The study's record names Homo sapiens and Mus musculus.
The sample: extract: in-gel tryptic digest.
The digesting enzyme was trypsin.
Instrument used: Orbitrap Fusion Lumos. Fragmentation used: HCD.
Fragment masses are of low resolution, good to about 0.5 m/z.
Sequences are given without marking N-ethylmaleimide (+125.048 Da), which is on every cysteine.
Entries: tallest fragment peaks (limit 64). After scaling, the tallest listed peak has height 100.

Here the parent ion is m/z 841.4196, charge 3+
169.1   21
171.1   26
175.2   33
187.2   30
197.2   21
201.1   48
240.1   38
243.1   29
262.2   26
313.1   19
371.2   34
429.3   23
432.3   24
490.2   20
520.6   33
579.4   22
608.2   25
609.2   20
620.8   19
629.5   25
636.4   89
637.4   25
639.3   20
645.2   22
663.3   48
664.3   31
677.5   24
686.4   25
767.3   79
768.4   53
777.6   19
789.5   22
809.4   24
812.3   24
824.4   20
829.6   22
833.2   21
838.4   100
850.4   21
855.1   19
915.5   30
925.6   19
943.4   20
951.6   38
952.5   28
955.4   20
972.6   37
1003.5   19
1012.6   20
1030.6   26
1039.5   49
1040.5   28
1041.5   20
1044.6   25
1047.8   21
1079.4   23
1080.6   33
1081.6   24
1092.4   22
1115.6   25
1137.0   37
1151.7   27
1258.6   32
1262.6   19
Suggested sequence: GTVLSQEEVEGELAELAMGFLGSR
Est. probability: 0.99
Other contenders: -
Molecular formula: C108H176N28O39S
Theoretical neutral mass: 2521.2370 Da
Precursor mass error: -0.0 ppm
Bonds covered: 13 of 23
Source protein: Protein phosphatase 1F (PPM1F, P49593)
Taxon: Homo sapiens
Neutral mass: 2521.237 Da
Residues whose order the peaks leave open: G1-L4, S5-V9, E10-E12, L21-G22
Peak labels:
175.2 y1
240.1 b3-H2O
262.2 y2
371.2 b4
432.3 y4
579.4 y5
620.8 b12-H2O(2+)
636.4 y6
637.4 y6 M+1
677.5 b13-H2O(2+)
686.4 b13(2+)
767.3 y7
777.6 b15-H2O(2+)
838.4 y8
915.5 a9
925.6 b9-H2O
943.4 b9
951.6 y9
952.5 y9 M+1
972.6 b19(2+)
1044.6 a10
1080.6 y10
1081.6 y10 M+1
1151.7 y11
1258.6 b12